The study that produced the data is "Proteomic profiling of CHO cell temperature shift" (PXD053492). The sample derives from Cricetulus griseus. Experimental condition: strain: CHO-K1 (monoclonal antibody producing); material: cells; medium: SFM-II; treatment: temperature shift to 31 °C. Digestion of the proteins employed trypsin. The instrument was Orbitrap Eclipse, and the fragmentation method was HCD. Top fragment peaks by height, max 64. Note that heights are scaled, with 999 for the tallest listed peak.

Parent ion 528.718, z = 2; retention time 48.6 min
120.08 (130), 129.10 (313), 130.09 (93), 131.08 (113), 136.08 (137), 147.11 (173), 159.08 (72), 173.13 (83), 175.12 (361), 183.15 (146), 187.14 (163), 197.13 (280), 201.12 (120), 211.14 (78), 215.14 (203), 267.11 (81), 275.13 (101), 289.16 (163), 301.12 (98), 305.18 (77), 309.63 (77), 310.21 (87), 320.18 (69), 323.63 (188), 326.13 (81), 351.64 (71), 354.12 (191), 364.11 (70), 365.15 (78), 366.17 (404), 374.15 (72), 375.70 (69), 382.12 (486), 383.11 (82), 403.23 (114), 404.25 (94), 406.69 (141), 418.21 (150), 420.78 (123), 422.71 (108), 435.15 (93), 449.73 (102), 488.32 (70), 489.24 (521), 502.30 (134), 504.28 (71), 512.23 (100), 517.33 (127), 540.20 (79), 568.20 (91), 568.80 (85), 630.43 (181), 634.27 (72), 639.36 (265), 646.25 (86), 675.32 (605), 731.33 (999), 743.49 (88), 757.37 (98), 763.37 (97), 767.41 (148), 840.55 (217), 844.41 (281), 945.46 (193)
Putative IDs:
1) C[+39.9949]THWAEGGR (moderate, 75%)
Peak assignments:
y1: 175.12
y3: 289.16
y4: 418.21
y5: 489.24
y6: 675.32
y7^2+: 406.69
b3: 382.12
b4: 568.20
a3: 354.12
a4: 540.20